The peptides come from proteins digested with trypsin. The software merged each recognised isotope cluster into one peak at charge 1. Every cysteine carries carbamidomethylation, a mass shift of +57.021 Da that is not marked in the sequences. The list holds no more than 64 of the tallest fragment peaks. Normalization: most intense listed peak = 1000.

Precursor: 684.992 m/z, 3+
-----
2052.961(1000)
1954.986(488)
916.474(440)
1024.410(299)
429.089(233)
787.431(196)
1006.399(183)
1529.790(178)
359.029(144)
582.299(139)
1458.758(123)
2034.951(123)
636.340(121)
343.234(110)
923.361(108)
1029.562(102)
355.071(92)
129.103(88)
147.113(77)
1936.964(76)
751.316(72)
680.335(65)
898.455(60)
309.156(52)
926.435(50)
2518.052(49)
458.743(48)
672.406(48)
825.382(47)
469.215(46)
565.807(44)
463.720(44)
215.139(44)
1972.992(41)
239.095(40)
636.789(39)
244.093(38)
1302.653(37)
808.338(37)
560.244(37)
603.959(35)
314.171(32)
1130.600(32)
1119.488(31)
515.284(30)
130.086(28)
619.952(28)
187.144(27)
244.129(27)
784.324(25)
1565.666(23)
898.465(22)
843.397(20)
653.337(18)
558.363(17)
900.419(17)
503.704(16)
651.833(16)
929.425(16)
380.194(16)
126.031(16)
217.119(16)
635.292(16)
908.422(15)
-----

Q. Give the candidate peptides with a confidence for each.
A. RENS(+79.97)IAGDTIEDNSKPVK
Probability: 99%

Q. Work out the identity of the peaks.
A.
129.103: y1-H2O
130.086: y1-NH3
147.113: y1
187.144: int. TI-CO
215.139: int. TI
244.093: int. EN
343.234: y3
458.743: y8++
463.720: b9-H3PO4++
469.215: b4-H3PO4
503.704: b9-H2O++
515.284: y9++
558.363: y5
560.244: b10-H2O++
565.807: y10++
582.299: b5-H3PO4
651.833: y12++
653.337: b6-H3PO4
672.406: y6
751.316: b6
787.431: y7
808.338: b7
825.382: b8-H3PO4
898.465: y8-H2O
916.474: y8
923.361: b8
926.435: b9-H3PO4
1006.399: b9-H2O
1024.410: b9
1029.562: y9
1119.488: b10-H2O
1130.600: y10
1302.653: y12
2052.961: precursor

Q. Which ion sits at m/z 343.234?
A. m/z 343.234 is y3: the last 3 residues (PVK), charge 1+.